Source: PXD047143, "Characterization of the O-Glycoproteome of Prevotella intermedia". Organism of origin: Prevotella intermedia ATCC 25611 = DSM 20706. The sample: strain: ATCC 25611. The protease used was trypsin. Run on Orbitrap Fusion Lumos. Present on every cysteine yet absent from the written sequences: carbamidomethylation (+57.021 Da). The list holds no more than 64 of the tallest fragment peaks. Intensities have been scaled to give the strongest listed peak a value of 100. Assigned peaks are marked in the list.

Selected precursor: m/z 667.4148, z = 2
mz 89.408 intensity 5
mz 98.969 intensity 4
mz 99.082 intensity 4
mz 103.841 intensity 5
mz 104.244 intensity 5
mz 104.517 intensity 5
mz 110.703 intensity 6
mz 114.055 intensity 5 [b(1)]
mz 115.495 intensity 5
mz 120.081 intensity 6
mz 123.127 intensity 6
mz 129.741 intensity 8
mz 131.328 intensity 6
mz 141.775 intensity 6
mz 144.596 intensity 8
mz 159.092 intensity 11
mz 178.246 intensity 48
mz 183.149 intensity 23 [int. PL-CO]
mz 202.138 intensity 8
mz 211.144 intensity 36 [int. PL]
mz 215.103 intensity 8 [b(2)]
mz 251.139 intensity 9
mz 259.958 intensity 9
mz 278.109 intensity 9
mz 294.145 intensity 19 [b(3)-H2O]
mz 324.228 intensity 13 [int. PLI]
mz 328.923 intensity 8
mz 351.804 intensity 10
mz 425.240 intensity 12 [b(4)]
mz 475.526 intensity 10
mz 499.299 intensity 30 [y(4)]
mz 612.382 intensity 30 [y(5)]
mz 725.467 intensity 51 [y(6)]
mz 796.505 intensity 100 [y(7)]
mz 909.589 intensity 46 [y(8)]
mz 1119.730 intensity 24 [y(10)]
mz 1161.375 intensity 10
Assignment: (ac)-ATPLIAILPQVR
Chance of being right: 85%
Runners-up: nothing close
Modified residues: acetylation on the N-terminus
Elemental formula: C62H108N16O16
Precursor error: +1.6 ppm
Share of listed intensity explained: 65%
Cleavages seen: 7 of 11
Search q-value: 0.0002
Residues the ladder does not order: P3-L4, P9-R12